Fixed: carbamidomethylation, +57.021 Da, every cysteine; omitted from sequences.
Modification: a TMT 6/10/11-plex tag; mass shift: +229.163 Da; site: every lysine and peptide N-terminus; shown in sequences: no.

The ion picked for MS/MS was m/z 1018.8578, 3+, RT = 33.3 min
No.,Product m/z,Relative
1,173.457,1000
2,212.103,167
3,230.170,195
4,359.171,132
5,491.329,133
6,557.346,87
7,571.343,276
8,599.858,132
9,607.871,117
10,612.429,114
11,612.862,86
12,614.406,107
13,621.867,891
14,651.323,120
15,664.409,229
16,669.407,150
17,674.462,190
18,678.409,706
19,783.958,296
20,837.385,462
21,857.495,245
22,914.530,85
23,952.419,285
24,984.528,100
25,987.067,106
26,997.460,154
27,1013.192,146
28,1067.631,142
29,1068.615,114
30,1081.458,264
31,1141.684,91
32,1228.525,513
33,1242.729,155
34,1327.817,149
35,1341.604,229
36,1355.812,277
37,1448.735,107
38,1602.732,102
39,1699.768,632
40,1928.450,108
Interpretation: SKPPICTLPNFLFEDGESFGQGR
Reliability: probable, 90%
Not ruled out: none
PTMs: only the fixed ones; Elemental formula: C132[13C]8H214N32[15N]2O40S; Matched intensity: 72%; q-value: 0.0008; Source protein: TBC domain-containing protein kinase-like protein (TBCK, Q8TEA7); Taxon: Homo sapiens; Residues the ladder does not order: S1-K2, P3-I5, G16-E17, S18-R23
What each peak is: y6 651.323, y8 837.385, y9 952.419, y10 1081.458, y11 1228.525, y12 1341.604, y14 1602.732, y15 1699.768, b2 674.462, b5++ 491.329, b6 1141.684, b6++ 571.343, b7 1242.729, b7++ 621.867, b8 1355.812, b8++ 678.409, b10++ 783.958, b11++ 857.495, b7-H2O++ 612.862, b8-H2O++ 669.407, a8 1327.817, precursor-NH3+++ 1013.192, int PN 212.103, int PNF 359.171, tag ion 230.170

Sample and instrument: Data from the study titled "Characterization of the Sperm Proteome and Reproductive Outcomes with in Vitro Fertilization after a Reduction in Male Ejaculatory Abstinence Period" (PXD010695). This one is from Homo sapiens. Sample details: material: sperm from semen; clinical group: normal. Peptides were generated by digestion with trypsin. Instrument and fragmentation method: Orbitrap Fusion, HCD.